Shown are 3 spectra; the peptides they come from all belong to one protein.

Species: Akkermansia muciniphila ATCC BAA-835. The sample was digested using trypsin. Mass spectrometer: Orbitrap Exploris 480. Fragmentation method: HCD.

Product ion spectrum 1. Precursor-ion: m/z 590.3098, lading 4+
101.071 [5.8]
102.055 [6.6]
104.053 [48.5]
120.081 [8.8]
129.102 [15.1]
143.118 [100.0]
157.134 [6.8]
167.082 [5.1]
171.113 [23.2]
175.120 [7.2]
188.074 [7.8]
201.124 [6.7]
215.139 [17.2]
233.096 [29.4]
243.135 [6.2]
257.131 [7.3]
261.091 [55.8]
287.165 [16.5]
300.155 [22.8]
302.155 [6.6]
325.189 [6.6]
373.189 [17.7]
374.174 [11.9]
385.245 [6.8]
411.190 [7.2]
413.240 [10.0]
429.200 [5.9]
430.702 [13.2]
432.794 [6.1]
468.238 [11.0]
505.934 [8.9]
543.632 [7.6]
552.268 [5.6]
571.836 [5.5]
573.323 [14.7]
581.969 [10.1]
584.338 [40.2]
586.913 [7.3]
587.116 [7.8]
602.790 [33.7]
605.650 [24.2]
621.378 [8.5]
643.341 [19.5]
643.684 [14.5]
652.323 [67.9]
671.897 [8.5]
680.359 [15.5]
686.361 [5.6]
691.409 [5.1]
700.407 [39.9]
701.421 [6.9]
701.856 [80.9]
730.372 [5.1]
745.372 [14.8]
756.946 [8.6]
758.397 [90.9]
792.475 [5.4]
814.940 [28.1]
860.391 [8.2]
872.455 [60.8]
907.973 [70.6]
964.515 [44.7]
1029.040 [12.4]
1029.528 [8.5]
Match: GIMELADILVVTKDDGDNRQR
Confidence in the match: firm
Assigned peaks:
- a(2), 143.12
- y(13)++, 758.40
- y(12)++, 701.86
- y(16)++, 907.97
- y(11)++, 652.32
- y(15)++, 872.46
- int ME, 261.09
- immonium M, 104.05
- y(17)++, 964.52
- y(10)++, 602.79
- int ME-CO, 233.10
- y(14)++, 814.94
- y(16)+++, 605.65
- b(2), 171.11
- int LAD, 300.16
- y(17)+++, 643.34
- y(6)++, 373.19
- int EL-CO, 215.14
- y(4)++, 287.17
- y(6), 745.37
- y(4), 573.32
- y(7)++, 430.70
- y(18)++, 1029.04
- int IME, 374.17
- y(12)+++, 468.24
- y(15)+++, 581.97
- int LADI, 413.24
- y(13)+++, 505.93
- y(7), 860.39
- y(14)+++, 543.63
- y(1), 175.12
- int VT, 201.12
- immonium E, 102.06
- b(3), 302.16
- int EL, 243.14
- int ELAD, 429.20
- immonium Q, 101.07
- y(9)++, 552.27
- y(18)+++, 686.36

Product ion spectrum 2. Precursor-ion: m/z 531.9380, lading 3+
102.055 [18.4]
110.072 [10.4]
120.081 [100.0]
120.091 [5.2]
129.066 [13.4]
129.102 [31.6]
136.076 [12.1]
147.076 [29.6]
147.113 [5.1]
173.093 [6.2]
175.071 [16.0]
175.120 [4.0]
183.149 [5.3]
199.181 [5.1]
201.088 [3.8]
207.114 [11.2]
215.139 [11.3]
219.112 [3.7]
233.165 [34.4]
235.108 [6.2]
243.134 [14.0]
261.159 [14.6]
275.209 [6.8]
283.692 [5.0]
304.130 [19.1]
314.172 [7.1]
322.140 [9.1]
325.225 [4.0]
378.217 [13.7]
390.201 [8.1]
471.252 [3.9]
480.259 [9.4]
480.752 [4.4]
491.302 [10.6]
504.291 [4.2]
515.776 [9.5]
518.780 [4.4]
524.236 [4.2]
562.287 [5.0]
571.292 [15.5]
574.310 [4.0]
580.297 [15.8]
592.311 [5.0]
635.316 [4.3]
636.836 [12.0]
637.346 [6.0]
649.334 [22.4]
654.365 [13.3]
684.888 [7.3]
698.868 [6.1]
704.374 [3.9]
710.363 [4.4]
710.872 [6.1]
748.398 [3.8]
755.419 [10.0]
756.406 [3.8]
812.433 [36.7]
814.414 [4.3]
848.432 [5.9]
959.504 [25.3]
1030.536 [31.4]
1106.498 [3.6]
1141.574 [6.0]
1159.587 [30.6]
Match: SSFIEAFGTYLCKK
Confidence in the match: firm
Assigned peaks:
- immonium F, 120.08
- y(7), 812.43
- int FI-CO, 233.17
- y(1)-H2O, 129.10
- y(9), 1030.54
- y(10), 1159.59
- a(2), 147.08
- y(8), 959.50
- b(3)-H2O, 304.13
- immonium E, 102.06
- b(2), 175.07
- y(10)++, 580.30
- y(10)-H2O++, 571.29
- int FI, 261.16
- int IE, 243.13
- y(3), 378.22
- y(5), 654.37
- immonium Y, 136.08
- y(11)++, 636.84
- int IE-CO, 215.14
- int SF-CO, 207.11
- y(4), 491.30
- y(6), 755.42
- y(9)++, 515.78
- y(8)++, 480.26
- b(3), 322.14
- int FIE, 390.20
- int IEA, 314.17
- y(2), 275.21
- int SF, 235.11
- int EA-CO, 173.09
- y(5)-NH3, 637.35
- y(10)-H2O, 1141.57
- y(1), 147.11
- y(12)++, 710.36
- y(8)-H2O++, 471.25
- int EA, 201.09
- int AF, 219.11

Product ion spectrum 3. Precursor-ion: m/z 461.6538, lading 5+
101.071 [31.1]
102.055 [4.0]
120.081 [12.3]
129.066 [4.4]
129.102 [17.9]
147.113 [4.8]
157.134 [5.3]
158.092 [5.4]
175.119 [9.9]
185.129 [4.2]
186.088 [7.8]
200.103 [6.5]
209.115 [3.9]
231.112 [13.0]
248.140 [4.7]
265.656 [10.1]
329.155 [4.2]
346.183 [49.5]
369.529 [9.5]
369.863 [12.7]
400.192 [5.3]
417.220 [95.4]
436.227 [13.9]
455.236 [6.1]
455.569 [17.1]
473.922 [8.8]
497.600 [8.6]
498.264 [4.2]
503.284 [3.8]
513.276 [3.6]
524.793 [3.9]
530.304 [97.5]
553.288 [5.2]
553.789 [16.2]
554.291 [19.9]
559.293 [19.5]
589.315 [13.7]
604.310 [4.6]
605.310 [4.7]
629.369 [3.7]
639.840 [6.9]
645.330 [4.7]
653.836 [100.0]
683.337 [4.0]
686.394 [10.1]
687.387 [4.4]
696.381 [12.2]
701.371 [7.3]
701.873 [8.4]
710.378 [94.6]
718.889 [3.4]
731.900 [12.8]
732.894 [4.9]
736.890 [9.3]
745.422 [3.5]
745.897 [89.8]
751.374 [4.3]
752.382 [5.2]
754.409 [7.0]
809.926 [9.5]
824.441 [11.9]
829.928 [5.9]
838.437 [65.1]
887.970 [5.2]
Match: FARPHRPSVEELAQGVLAGNR
Confidence in the match: firm
Assigned peaks:
- b(11)++, 653.84
- y(5), 530.30
- y(4), 417.22
- b(12)++, 710.38
- b(13)++, 745.90
- b(15)++, 838.44
- y(3), 346.18
- immonium Q, 101.07
- b(15)+++, 559.29
- b(11)+++, 436.23
- b(10)++, 589.32
- immonium F, 120.08
- y(7), 686.39
- y(5)++, 265.66
- y(1), 175.12
- b(14)++, 809.93
- b(13)-H2O++, 736.89
- b(12)+++, 473.92
- b(13)+++, 497.60
- b(12)-H2O++ isotope, 701.87
- int QG, 186.09
- b(12)-H2O++, 701.37
- int AQ, 200.10
- b(4)-NH3, 455.24
- b(15)-NH3++, 829.93
- y(1)-NH3, 158.09
- y(4)-NH3, 400.19
- int LA-CO, 157.13
- b(16)++, 887.97
- int AG, 129.07
- int LA, 185.13
- y(3)-NH3, 329.16
- immonium E, 102.06
- b(9)++, 524.79
- y(4)++, 209.12
- y(6), 629.37
- y(5)-NH3, 513.28

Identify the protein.
LAO/AO transport system ATPase (Amuc_2020, B2UP59).

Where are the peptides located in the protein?
FARPHRPSVEELAQGVLAGNR (6-26), SSFIEAFGTYLCKK (75-88), GIMELADILVVTKDDGDNRQR (196-216).

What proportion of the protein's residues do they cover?
The sequence coverage is 56 of 339 residues, equal to 17%.